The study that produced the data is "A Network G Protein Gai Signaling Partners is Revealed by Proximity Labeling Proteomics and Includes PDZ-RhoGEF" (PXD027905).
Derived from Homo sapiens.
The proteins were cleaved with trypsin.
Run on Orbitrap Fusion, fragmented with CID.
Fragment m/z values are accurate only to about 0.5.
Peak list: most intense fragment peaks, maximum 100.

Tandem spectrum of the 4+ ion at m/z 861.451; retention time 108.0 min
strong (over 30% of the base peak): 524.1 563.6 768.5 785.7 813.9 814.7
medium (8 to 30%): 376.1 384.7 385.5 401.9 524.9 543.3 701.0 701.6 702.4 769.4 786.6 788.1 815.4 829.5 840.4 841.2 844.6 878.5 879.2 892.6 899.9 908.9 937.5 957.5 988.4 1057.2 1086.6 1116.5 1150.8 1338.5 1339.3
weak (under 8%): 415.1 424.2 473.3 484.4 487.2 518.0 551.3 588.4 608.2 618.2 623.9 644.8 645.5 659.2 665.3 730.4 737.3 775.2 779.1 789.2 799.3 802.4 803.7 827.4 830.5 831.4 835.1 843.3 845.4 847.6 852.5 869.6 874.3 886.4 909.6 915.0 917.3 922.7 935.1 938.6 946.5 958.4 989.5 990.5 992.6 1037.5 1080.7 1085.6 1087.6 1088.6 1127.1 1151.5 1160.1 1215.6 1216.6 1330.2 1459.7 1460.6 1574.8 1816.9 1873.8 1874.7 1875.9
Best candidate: [+229.1629]-EQTLQGAEEDEDLEGPPSYK[+229.1629]PPTPK[+229.1629]
How sure: 99%
Other contenders: none in contention
Modified residues: a TMT 6/10/11-plex tag on the N-terminus, a TMT 6/10/11-plex tag on K20 and a TMT 6/10/11-plex tag on K25
Molecular formula: C143[13C]12H243N32[15N]3O52
Monoisotopic mass: 3441.7760 Da
Bond coverage: 18 of 24
Order not fixed by the main ion series: E1-Q2, P16-Y19, P21-T23
Ion assignments:
mz,ion
376.1,y1 +K[+229.1629]
473.3,y2 +P
768.5,y5 +PPT
384.7,y5^2
563.6,y6^2 +K[+229.1629]
785.7,y10^2
813.9,y11^2 +G
878.5,y12^2 +E
935.1,y13^2 +L
992.6,y14^2 +D
1057.2,y15^2 +E
487.2,b2 +[+229.1629]-EQ
588.4,b3 +T
701.6,b4 +L
829.5,b5 +Q
886.4,b6 +G
957.5,b7 +A
1086.6,b8 +E
1215.6,b9 +E
1459.7,b11 +DE
1574.8,b12 +D
788.1,b12^2
844.6,b13^2 +L
1816.9,b14 +E
908.9,b14^2
1873.8,b15 +G
937.5,b15^2
1338.5,b20^2
899.9,b14-H2O^2
1150.8,b19-H2O^2
769.4,y5+i
830.5,b5+i
958.4,b7+i
1087.6,b8+i
1460.6,b11+i
1874.7,b15+i